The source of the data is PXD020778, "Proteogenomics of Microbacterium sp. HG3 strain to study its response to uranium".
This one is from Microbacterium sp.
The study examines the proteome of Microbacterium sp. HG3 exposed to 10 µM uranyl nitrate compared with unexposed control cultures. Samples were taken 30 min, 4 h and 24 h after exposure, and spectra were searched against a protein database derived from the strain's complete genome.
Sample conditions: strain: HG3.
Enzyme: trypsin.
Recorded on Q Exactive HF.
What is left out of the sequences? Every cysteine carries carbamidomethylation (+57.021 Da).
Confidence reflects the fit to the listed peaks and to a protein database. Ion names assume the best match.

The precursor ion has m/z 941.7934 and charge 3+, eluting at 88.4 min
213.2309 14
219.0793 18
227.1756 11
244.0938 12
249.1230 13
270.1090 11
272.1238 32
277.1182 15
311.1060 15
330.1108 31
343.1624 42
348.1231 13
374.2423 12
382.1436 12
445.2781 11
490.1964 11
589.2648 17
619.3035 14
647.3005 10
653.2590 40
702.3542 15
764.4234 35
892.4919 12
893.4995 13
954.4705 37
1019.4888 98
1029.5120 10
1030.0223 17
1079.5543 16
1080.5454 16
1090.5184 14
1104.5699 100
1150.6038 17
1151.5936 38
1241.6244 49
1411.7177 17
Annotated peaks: 764.4234: y6 | 1104.5699: y9 | 1241.6244: y10 | 1411.7177: y12 | 1029.5120: y18^2 | 272.1238: b3 | 343.1624: b4 | 490.1964: b5 | 653.2590: b6 | 589.2648: b6-CH4SO | 330.1108: int EAM(ox)-H2O | 348.1231: int EAM(ox) | 374.2423: int LFL | 382.1436: int AM(ox)Y | 647.3005: int PYSEGL | 1030.0223: y18^2 13C
Proposed peptide: AAEAM(ox)YIPYSEGLGIHPQDSLFLER
Confidence: 0.90
Modified residues: oxidation on M5; Molecular formula: C127H191N31O40S; Monoisotopic mass: 2822.3585 Da; Residues the ladder does not order: A1-E3, P8-L13, G14-I15, P17-D19, S20-R25